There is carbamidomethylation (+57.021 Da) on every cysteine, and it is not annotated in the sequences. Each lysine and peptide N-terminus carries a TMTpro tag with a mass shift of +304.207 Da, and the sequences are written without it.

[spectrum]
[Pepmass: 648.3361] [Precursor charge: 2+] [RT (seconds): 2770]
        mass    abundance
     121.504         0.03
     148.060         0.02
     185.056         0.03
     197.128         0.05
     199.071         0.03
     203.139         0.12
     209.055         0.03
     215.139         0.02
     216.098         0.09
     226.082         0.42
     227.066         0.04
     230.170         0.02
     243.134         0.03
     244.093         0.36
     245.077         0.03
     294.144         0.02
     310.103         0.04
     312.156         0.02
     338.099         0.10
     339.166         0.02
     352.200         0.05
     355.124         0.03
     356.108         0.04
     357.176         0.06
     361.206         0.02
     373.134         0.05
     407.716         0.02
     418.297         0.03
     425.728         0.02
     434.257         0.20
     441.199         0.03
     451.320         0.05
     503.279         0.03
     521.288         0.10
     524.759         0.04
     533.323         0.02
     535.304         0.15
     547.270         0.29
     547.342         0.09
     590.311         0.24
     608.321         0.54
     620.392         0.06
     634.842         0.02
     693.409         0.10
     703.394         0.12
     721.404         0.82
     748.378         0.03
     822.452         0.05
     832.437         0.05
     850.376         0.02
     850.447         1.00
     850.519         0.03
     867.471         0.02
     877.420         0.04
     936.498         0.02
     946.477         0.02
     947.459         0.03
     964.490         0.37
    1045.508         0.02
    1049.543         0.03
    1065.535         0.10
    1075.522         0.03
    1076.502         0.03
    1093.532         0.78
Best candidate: ESSIENEIA - 99%
Elemental formula: C48[13C]7H91N11[15N]2O22 | Mass error: -0.1 ppm | Intensity explained: 79% | Cleavages seen: 7 of 8 | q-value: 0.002 | Order not fixed by the main ion series: I8-A9
Ion assignments: [(203.139, "y2"), (215.139, "int. IE-CO"), (216.098, "int. EN-CO"), (226.082, "int. EN-H2O"), (243.134, "int. IE"), (244.093, "int. EN"), (339.166, "int. IEN-H2O"), (355.124, "int. ENE-H2O"), (357.176, "int. IEN"), (373.134, "int. ENE"), (434.257, "b1"), (503.279, "b2-H2O"), (521.288, "b2"), (590.311, "b3-H2O"), (608.321, "b3"), (693.409, "a4"), (703.394, "b4-H2O"), (721.404, "b4"), (822.452, "a5"), (832.437, "b5-H2O"), (850.447, "b5"), (936.498, "a6"), (946.477, "b6-H2O"), (947.459, "b6-NH3"), (964.490, "b6"), (1065.535, "a7"), (1075.522, "b7-H2O"), (1076.502, "b7-NH3"), (1093.532, "b7")]

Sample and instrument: Source species: Mus musculus. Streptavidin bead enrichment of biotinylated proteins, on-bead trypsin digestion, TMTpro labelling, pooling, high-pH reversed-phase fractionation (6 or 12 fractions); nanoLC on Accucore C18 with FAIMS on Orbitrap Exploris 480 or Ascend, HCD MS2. Sample details: extract: streptavidin-enriched biotinylated proteins; fraction: fraction 1. Enzyme used for proteolysis: trypsin. The peptide ions were fragmented by HCD.